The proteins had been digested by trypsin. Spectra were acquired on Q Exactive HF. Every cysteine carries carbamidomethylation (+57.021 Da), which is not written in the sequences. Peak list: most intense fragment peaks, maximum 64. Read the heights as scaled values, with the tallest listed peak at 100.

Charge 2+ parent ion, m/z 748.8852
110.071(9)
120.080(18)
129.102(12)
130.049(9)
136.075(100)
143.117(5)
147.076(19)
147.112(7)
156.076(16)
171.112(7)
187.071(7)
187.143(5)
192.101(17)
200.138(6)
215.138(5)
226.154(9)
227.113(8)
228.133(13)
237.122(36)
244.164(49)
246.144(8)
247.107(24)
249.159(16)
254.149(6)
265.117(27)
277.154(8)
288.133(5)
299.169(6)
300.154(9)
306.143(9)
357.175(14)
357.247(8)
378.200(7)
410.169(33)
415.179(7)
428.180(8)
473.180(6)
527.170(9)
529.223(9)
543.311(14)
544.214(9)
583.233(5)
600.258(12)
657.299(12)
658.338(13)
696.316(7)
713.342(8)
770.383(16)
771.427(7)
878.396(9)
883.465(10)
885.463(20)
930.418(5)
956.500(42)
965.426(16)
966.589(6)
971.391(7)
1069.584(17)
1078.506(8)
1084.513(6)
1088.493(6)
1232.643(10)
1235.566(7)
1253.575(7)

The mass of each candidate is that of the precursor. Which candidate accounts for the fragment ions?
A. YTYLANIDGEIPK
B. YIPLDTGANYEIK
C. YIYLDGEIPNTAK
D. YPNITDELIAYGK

Candidate A.

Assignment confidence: 0.99
Ion assignments: 147.11 (y_1), 244.16 (y_2), 357.25 (y_3), 543.31 (y_5), 658.34 (y_6), 771.43 (y_7), 885.46 (y_8), 956.50 (y_9), 1069.58 (y_10), 1232.64 (y_11), 265.12 (b_2), 428.18 (b_3), 129.10 (y_1-H2O), 226.15 (y_2-H2O), 247.11 (b_2-H2O), 410.17 (b_3-H2O), 237.12 (a_2), 187.07 (internal GE), 200.14 (internal NI-CO), 228.13 (internal NI), 249.16 (internal YL-CO), 277.15 (internal YL), 299.17 (internal LAN), 300.15 (internal GEI), 378.20 (internal TYL), 415.18 (internal IDGE), 136.08 (imm. Y)